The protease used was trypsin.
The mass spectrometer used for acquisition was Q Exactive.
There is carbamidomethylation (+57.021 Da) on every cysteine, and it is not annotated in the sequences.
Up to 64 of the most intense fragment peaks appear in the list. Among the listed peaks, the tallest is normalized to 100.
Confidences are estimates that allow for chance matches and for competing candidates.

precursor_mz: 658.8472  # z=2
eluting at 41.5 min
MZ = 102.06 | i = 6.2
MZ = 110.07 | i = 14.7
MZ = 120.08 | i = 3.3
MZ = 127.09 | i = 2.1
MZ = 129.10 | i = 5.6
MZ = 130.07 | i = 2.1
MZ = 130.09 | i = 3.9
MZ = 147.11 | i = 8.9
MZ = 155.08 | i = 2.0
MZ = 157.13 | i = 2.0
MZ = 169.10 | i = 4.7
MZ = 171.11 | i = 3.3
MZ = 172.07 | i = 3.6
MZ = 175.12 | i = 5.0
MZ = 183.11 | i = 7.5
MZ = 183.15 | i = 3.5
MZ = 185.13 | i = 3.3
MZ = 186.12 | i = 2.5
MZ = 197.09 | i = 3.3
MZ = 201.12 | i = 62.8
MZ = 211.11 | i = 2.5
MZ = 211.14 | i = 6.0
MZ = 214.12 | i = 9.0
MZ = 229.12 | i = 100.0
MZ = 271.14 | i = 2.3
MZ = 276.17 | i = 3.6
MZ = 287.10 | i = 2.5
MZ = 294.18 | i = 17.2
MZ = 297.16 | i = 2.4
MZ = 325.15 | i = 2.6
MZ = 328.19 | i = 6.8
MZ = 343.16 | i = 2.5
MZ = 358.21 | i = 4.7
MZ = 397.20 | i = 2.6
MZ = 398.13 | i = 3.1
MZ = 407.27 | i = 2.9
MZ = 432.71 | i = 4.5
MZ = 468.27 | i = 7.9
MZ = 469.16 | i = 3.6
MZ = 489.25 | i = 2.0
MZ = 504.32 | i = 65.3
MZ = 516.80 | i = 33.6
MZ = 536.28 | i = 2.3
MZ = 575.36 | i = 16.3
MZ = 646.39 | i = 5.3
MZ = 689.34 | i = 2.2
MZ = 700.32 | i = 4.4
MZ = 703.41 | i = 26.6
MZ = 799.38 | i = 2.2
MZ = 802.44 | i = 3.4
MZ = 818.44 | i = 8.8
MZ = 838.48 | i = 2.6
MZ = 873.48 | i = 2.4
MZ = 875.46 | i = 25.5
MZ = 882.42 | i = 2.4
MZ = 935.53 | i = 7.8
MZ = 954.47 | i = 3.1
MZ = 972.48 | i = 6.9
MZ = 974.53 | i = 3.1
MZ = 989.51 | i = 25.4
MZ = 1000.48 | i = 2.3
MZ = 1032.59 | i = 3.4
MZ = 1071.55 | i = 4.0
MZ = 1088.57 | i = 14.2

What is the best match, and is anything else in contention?
VEVNGDGAAPLFK - 99%

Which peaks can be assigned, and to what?
imm. E at 102.06 | imm. F at 120.08 | y1-H2O at 129.10 | y1-NH3 at 130.09 | y1 at 147.11 | int AP at 169.10 | int NG at 172.07 | int PL-CO at 183.15 | int VN-CO at 186.12 | a2 at 201.12 | b2-H2O at 211.11 | int PL at 211.14 | int VN at 214.12 | b2 at 229.12 | int VNG at 271.14 | y2-H2O at 276.17 | int NGD at 287.10 | y2 at 294.18 | int GAAP at 297.16 | int EVN-H2O at 325.15 | b3 at 328.19 | int EVN at 343.16 | int PLF at 358.21 | y3 at 407.27 | y4 at 504.32 | y11-NH3++ at 536.28 | y5 at 575.36 | y6 at 646.39 | y7 at 703.41 | y8 at 818.44 | y9 at 875.46 | y10-NH3 at 972.48 | y10 at 989.51 | y11-NH3 at 1071.55 | y11 at 1088.57

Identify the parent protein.
Glutathione peroxidase (btuE, Q0RPU4), residues 95 to 107.

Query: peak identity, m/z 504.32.
Peak at m/z 504.32, assigned y4: the last 4 residues (PLFK), charge 1+.

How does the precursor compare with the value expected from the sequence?
The m/z should be 658.8459 in theory, so the error is +2.0 ppm.

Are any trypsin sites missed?
None.